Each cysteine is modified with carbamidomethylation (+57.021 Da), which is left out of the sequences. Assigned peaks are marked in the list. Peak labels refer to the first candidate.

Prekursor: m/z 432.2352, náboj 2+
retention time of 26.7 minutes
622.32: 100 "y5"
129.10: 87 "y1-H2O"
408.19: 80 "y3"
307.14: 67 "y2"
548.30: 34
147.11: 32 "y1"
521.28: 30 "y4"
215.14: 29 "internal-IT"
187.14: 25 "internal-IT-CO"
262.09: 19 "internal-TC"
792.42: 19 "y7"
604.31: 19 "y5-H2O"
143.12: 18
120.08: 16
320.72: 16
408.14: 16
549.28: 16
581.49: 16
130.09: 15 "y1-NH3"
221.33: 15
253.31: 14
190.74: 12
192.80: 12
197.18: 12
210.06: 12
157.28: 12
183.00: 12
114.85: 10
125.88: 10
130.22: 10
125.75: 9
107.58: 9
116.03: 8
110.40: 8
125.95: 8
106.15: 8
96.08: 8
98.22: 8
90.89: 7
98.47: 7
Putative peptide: AGITLTCK
Match confidence: confident
Alternatives: none found
Modifications: only the fixed ones
Formula: C36H66N10O12S
Precursor mass error: -2.8 ppm
Intensity explained: 60%
Bonds covered: 6 of 7
Order not fixed by the main ion series: G2-I3

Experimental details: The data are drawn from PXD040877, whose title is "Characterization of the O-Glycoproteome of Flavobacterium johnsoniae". Sample from Flavobacterium johnsoniae UW101. Peptides were produced with trypsin as the protease. The mass spectrometer was Orbitrap Fusion Lumos.